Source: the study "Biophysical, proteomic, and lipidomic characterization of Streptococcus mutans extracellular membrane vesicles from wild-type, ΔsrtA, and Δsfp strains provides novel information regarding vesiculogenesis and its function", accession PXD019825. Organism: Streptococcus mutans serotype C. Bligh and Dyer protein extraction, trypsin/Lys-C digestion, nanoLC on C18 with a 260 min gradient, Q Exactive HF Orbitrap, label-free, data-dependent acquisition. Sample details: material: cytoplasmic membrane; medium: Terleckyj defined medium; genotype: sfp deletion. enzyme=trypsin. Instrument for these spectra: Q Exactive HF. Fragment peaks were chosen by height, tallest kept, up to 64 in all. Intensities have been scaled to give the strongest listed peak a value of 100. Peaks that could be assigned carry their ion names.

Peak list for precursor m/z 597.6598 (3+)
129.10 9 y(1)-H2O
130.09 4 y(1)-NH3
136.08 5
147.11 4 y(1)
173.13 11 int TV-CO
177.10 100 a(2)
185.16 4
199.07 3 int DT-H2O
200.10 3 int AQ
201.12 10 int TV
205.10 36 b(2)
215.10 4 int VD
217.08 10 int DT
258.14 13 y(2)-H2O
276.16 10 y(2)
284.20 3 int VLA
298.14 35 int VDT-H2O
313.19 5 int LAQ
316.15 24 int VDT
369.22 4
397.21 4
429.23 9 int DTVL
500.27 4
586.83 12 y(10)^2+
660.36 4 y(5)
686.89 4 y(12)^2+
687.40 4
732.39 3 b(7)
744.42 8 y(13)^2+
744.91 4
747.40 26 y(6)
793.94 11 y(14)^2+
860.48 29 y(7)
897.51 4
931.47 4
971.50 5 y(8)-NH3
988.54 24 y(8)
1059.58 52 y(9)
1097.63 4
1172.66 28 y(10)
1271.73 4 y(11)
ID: GFVDTVLAQLSLRDEK
Confidence: near certain
Mass error: +0.1 ppm
Matched intensity: 93%
Bond coverage: 12 of 15
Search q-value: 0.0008
Order not fixed by the main ion series: G1-F2, L12-D14